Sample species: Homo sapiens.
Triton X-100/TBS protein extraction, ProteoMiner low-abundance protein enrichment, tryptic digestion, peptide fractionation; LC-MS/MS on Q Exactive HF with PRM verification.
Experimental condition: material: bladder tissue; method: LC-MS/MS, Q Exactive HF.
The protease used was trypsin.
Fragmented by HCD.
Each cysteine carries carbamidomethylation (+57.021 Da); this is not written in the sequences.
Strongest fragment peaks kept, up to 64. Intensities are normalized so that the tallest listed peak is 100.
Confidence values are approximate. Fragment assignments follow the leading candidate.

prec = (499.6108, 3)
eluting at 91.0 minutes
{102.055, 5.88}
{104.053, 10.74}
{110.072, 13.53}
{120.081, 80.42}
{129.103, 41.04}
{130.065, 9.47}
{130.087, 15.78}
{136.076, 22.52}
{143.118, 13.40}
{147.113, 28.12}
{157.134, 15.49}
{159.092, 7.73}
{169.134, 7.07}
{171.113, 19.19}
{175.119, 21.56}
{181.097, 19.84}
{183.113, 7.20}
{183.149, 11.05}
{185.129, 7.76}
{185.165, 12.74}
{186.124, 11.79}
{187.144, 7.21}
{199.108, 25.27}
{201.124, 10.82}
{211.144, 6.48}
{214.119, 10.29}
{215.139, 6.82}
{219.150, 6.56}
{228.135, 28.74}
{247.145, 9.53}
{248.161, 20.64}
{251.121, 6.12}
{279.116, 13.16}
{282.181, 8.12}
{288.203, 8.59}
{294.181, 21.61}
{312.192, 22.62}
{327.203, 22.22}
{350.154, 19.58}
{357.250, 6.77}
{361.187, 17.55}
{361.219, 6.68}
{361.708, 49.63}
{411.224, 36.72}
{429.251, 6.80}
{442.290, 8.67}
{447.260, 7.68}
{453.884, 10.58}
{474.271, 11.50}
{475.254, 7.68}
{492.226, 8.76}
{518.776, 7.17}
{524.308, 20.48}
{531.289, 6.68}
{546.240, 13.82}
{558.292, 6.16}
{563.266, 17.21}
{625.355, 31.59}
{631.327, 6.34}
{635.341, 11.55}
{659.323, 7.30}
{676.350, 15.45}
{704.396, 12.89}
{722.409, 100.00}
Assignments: y1 = 147.113, y2 = 248.161, y3 = 411.224, y4 = 524.308, y5 = 625.355, y6 = 722.409, y6++ = 361.708, b2 = 228.135, b3 = 327.203, b4 = 474.271, b6 = 676.350, y1-H2O = 129.103, y1-NH3 = 130.087, y6-H2O = 704.396, b6-NH3 = 659.323, int. AV-CO = 143.118, int. AV = 171.113, int. PT-H2O = 181.097, int. NV-CO = 186.124, int. TI-CO = 187.144, int. PT = 199.108, int. NV = 214.119, int. TI = 215.139, int. VF-CO = 219.150, int. VF = 247.145, int. FM-CO = 251.121, int. FM = 279.116, int. PTI-H2O = 294.181, int. PTI = 312.192, int. FMA = 350.154, int. NVF = 361.187, int. PTIY = 475.254, int. NVFM = 492.226, imm M = 104.053, imm F = 120.081, imm Y = 136.076
Likeliest peptide: INVFMAVPTIYTK (confidence 99%)
Formula: C71H113N15O18S
Calculated monoisotopic mass: 1495.8109 Da
Error: -0.2 ppm
Intensity explained: 75%
Bond coverage: 10 of 12
Taxon: Homo sapiens
Neutral mass: 1495.811 Da